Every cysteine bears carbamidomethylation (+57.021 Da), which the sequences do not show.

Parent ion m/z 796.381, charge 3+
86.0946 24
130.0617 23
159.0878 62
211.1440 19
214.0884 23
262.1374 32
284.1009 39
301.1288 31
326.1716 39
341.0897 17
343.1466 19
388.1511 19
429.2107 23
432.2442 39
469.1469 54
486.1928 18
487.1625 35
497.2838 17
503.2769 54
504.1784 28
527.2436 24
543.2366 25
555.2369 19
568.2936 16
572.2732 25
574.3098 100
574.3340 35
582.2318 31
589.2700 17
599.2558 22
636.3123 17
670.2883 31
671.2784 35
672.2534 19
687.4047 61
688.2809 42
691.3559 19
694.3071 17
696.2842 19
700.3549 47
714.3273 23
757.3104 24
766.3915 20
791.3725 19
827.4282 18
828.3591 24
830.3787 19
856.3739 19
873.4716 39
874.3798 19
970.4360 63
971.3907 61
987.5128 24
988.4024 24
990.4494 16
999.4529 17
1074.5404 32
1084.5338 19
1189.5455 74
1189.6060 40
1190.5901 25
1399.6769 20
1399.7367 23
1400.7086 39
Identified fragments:
immonium L/I	86.0946
immonium W	159.0878
internal PL	211.1440
y2	262.1374
internal WN	301.1288
y4	432.2442
b4-NH3	487.1625
y5	503.2769
b4	504.1784
internal PLDSN	527.2436
y6	574.3098
b5-H2O	599.2558
b6-H2O	670.2883
b6-NH3	671.2784
y7	687.4047
y13-H2O++	691.3559
y13++	700.3549
b7-H2O	856.3739
y8	873.4716
b7	874.3798
b8-H2O	970.4360
b8-NH3	971.3907
y9	987.5128
b8	988.4024
y10	1074.5404
y11	1189.6060
y13	1399.7367
Candidates, best first:
#1 QCNTLAWNPLDSNWLAAGLDK 99%
Formula: C105H159N29O33S | Calculated mass: 2386.1376 Da | Source protein: GATOR2 complex protein MIOS (MIOS, Q9NXC5) | Protein's organism: Homo sapiens | Precursor neutral mass: 2386.121 Da

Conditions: Source species: Homo sapiens. Experimental condition: material: induced pluripotent stem cells; strain: 32R1-P32. Peptides were generated by digestion with trypsin. Recorded on TripleTOF 5600.